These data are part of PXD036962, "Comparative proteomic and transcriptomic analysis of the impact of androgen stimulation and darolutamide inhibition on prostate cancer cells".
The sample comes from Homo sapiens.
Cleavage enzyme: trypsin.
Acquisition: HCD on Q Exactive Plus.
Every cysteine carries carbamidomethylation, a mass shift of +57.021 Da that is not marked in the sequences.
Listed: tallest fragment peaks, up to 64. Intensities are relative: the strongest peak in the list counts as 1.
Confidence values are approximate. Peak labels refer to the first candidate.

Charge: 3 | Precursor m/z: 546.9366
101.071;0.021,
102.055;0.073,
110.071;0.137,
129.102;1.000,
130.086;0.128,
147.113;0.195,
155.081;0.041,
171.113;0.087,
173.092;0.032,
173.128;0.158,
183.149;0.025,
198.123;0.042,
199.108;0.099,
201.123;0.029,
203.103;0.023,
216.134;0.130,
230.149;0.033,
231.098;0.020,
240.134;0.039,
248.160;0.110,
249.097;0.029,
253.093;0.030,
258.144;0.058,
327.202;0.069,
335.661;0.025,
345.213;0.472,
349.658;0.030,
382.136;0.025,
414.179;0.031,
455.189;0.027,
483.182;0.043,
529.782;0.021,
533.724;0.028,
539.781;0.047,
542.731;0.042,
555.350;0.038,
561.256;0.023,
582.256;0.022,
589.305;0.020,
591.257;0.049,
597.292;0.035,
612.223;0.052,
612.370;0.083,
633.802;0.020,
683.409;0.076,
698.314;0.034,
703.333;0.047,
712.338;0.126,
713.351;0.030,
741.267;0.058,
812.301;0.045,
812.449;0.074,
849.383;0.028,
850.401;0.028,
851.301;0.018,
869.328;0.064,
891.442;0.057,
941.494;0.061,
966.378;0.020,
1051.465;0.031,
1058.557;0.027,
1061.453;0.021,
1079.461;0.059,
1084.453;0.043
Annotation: 129.102 (y1-H2O); 345.213 (y3); 147.113 (y1); 110.071 (immonium H); 216.134 (b2); 130.086 (y1-NH3); 712.338 (y13^2+); 248.160 (y2); 199.108 (b2-NH3); 612.370 (y6); 683.409 (y7); 812.449 (y8); 102.055 (immonium E); 327.202 (y3-H2O); 941.494 (y9); 591.257 (b11^2+); 703.333 (y13-H2O^2+); 539.781 (y10^2+); 483.182 (internal TEDH); 1084.453 (b10); 542.731 (b10^2+); 198.123 (b2-H2O); 155.081 (internal GP); 555.350 (y5); 597.292 (y11^2+); 698.314 (b6); 230.149 (y2-H2O); 414.179 (b7^2+); 349.658 (b6^2+); 253.093 (internal DH); 533.724 (b10-H2O^2+); 382.136 (internal EDH); 203.103 (internal TE-CO); 561.256 (b5); 582.256 (b11-H2O^2+); 231.098 (internal TE)
Candidates: {"SKTEDHEEAGPLPTK": "99%"}
PTMs: none
Precursor mass error: -1.0 ppm
Explained intensity: 76%
Protein: Transmembrane protein 59 (TMEM59, Q9BXS4)
Position in protein: 301-315
Protein's organism: Homo sapiens
Measured neutral mass: 1637.788 Da